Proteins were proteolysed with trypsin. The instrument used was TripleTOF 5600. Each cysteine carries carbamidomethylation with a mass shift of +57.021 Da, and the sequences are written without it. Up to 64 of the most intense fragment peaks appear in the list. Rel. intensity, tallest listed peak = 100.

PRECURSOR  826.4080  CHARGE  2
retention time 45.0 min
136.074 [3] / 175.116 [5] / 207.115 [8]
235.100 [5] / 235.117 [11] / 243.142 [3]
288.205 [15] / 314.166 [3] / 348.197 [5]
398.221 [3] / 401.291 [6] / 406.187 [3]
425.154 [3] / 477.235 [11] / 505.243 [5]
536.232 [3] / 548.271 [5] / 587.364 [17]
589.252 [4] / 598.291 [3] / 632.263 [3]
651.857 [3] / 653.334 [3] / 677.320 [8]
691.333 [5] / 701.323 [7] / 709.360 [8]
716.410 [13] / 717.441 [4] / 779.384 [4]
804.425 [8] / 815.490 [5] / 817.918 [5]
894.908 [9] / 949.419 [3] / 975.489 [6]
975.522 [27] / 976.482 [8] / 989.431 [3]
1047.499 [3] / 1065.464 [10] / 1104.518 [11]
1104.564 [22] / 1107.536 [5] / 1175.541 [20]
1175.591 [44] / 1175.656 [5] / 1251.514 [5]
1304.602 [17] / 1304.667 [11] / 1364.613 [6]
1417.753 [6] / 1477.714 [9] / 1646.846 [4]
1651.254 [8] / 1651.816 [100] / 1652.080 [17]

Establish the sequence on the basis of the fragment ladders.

Precursor neutral mass is 1650.801 Da (m/z 826.4080, charge state 2+).

y ions: C-terminus first, starting mass water plus a proton (19.018):
y1 175.116: +156.098 = R
y2 288.205: +113.089 = L/I
y3 401.291: +113.086 = L/I
y4 587.364: +186.073 = W
y5 716.410: +129.046 = E
y6 815.490: +99.080 = V
y7 975.522: +160.032 = C(+57.02)
y8 1104.564: +129.042 = E
y9 1175.591: +71.027 = A
Delta (MH+ - last y): 476.22 = an unresolved gap

From the N-terminus, the b series, with one proton (1.007) as its origin:
b(n) 348.197: +347.190 = an unresolved gap
b(n) 477.235: +129.038 = E
b(n) 548.271: +71.036 = A
b(n) 677.320: +129.049 = E
b(n) 1065.464: +388.144 = an unresolved gap
b(n) 1364.613: +299.149 = a gap that fits L/I + W (order open)
b(n) 1477.714: +113.101 = L/I
Delta (MH+ - H2O - last b): 156.08 = R

Putting the steps together: <347.190>EAECVEWLLR. This is not a full sequence. Read L as L or I.

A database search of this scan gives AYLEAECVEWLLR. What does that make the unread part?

347.190 Da is AYL, whose residues add up to 347.185.
Total: 1650.808 Da calculated, 1650.801 Da from the precursor.

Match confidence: 0.99
Marked peaks: 1651.816 = prec, 1175.591 = y9, 975.522 = y7, 1104.564 = y8, 587.364 = y4, 288.205 = y2, 716.410 = y5, 477.235 = b4, 1065.464 = b9, 1477.714 = b12, 677.320 = b6, 207.115 = a2, 709.360 = y11^2+, 1364.613 = b11, 401.291 = y3, 548.271 = b5, 815.490 = y6, 1251.514 = b10, 175.116 = y1, 348.197 = b3, 136.074 = imm Y